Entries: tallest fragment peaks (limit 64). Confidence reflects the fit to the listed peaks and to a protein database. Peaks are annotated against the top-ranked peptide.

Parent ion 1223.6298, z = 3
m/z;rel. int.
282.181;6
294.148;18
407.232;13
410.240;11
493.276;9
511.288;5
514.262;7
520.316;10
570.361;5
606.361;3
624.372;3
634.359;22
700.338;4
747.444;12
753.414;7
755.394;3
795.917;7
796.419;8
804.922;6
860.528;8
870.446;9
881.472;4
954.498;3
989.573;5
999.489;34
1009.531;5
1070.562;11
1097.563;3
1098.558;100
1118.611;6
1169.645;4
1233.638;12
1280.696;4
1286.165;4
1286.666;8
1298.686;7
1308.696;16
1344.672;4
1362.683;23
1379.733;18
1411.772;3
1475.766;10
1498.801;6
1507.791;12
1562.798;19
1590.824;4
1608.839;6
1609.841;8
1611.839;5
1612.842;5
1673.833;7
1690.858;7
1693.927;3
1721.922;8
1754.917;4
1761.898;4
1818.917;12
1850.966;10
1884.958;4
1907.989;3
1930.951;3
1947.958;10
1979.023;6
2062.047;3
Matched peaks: 294.148 y2, 407.232 y3, 520.316 y4, 634.359 y5, 747.444 y6, 860.528 y7, 989.573 y8, 1118.611 y9, 1233.638 y10, 1362.683 y11, 1475.766 y12, 1562.798 y13, 1690.858 y14, 1761.898 y15, 1818.917 y16, 1947.958 y17, 1286.165 y23 2+, 514.262 b4, 700.338 b5, 870.446 b7, 999.489 b8, 1098.558 b9, 1308.696 b11, 1379.733 b12, 1507.791 b13, 1608.839 b14, 804.922 b14 2+, 1721.922 b15, 1850.966 b16, 1907.989 b17, 954.498 b17 2+, 1979.023 b18, 1097.563 b20 2+, 570.361 y5-CH4SO, 1169.645 y10-CH4SO, 1298.686 y11-CH4SO, 1344.672 y11-H2O, 1411.772 y12-CH4SO, 1498.801 y13-CH4SO, 1673.833 y14-NH3, 1754.917 y16-CH4SO, 1590.824 b14-H2O, 795.917 b14-H2O 2+, 1070.562 a9, 1280.696 a11, 1693.927 a15, 282.181 internal PLA, 410.240 internal PLAQ, 511.288 internal PLAQT, 624.372 internal PLAQTI, 796.419 b14-H2O 2+ iso1, 1286.666 y23 2+ iso1, 1609.841 b14 iso1
Interpretation: LREDWGLEVPLAQTIEGAQSIEDEELLNLIM(+15.99)K
Match probability: 99%
Modified residues: oxidation on M31 | Theoretical neutral mass: 3667.8655 Da | Explained intensity: 91% | From protein: Protein translocase subunit SecA (secA, Q0K6N3) | Precursor neutral mass: 3667.868 Da | Stretches of unproven order: L1-D4, G6-L7, P10-L11, M31-K32

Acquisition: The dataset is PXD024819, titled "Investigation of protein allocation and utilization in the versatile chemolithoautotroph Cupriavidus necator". Sample source (organism): Cupriavidus necator H16. Sample conditions: strain: H16 (DSM 428); genome: GCA_000009285.2; material: whole cells; setting: chemostat steady state; medium: minimal medium, ammonium limitation (fructose carbon source); dilution rate: 0.25 per hour. enzyme=trypsin. Spectra from Q Exactive HF, fragmentation method HCD.